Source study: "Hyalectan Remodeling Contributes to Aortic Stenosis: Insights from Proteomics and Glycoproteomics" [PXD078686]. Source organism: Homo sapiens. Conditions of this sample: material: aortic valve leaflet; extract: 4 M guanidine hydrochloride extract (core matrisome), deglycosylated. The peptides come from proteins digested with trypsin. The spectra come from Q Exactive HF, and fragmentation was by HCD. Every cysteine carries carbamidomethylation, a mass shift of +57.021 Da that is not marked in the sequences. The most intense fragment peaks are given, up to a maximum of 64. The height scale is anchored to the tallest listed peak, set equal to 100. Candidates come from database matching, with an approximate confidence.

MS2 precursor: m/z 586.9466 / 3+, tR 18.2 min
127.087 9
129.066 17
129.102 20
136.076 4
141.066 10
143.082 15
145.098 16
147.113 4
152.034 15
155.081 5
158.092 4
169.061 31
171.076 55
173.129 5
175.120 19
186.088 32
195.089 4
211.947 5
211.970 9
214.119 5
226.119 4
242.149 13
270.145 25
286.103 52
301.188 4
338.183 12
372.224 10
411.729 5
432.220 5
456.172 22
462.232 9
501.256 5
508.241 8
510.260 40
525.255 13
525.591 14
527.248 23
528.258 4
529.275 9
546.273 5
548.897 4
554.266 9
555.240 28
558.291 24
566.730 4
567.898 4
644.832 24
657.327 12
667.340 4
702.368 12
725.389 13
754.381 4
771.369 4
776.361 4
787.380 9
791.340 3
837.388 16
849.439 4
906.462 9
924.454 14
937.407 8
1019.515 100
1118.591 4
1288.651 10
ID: no reliable match